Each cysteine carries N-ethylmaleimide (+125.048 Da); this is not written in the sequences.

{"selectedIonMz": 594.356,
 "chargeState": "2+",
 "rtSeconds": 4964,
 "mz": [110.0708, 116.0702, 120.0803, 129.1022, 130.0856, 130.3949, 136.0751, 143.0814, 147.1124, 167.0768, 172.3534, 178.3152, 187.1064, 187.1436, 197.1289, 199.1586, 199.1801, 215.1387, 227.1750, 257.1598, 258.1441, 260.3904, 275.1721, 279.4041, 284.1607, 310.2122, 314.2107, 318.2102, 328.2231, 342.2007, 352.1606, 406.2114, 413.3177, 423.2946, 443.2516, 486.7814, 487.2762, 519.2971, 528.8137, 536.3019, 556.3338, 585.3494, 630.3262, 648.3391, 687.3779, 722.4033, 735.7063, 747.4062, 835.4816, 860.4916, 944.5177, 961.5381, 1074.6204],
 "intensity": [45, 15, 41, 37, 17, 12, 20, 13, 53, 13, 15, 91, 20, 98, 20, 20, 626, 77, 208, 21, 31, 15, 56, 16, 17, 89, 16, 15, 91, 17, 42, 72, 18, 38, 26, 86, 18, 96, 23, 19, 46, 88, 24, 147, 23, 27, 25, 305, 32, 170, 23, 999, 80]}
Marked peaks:
- y1, 147.1124
- y2, 275.1721
- y3, 406.2114
- y4, 519.2971
- y5, 648.3391
- y6, 747.4062
- y7, 860.4916
- y8, 961.5381
- y9, 1074.6204
- b2, 227.1750
- b3, 328.2231
- y1-H2O, 129.1022
- y1-NH3, 130.0856
- y2-H2O, 257.1598
- y2-NH3, 258.1441
- y5-H2O, 630.3262
- y8-NH3, 944.5177
- y9-H2O^2, 528.8137
- b3-H2O, 310.2122
- b4-H2O, 423.2946
- a2, 199.1801
- precursor-H2O^2, 585.3494
- IT-CO internal, 187.1436
- IT-H2O internal, 197.1289
- IT internal, 215.1387
- LVE internal, 342.2007
- TLVE internal, 443.2516
Assignment: IITLVELMQK
Assignment confidence: firm, 99%
Other possibilities: -
Theoretical neutral mass: 1186.6995 Da | Intensity explained: 83% | Cleavages seen: 9 of 9 | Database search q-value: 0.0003

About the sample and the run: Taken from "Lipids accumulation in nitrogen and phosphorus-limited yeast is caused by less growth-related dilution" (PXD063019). Species in the dataset: Yarrowia lipolytica and Rhodotorula toruloides. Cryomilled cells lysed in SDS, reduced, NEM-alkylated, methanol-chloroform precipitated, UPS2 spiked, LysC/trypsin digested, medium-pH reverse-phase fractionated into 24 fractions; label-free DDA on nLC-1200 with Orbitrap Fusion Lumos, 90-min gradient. The sample: strain: IFO0880; material: cells; method: label-free data-dependent acquisition, Orbitrap Fusion Lumos. The peptides result from digestion with trypsin. Fragmentation method: HCD.